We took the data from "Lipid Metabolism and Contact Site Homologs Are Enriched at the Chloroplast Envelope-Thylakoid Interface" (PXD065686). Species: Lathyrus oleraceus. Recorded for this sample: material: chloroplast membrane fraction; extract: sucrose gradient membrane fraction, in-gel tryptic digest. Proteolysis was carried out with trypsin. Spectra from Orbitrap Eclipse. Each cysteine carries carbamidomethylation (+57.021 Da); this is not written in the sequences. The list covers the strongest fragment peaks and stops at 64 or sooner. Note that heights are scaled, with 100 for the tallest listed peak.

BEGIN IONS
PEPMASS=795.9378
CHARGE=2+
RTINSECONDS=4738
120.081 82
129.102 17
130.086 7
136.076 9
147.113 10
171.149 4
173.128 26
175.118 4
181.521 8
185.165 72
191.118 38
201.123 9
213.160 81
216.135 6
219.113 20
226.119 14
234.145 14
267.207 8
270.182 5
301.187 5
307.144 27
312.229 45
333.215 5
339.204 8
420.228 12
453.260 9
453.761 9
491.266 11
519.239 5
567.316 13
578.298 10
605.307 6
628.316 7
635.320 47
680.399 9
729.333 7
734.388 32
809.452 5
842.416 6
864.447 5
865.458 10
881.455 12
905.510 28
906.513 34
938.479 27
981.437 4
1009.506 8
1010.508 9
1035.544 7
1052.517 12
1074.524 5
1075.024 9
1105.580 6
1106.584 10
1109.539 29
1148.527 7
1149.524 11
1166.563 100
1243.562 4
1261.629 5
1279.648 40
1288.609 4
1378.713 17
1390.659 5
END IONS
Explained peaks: 147.113: y1, 307.144: y2, 420.228: y3, 491.266: y4, 578.298: y5, 635.320: y6, 734.388: y7, 881.455: y8, 938.479: y9, 1052.517: y10, 1109.539: y11, 1166.563: y12, 1279.648: y13, 1378.713: y14, 213.160: b2, 312.229: b3, 129.102: y1-H2O, 130.086: y1-NH3, 1261.629: y13-H2O, 185.165: a2, 270.182: int VLG, 120.081: imm F
Ranking:
1. IVVLGGNGFVGSAICK (99%)
Elemental formula: C71H119N19O20S
Calculated monoisotopic mass: 1589.8599 Da
Explained intensity: 62%
Cleavages seen: 14 of 15
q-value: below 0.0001
Source protein: NAD(P)-binding domain-containing protein (KIW84_024032, A0A9D4YFR8)
Protein positions: 69-84
Species: Pisum sativum
Precursor neutral mass: 1589.861 Da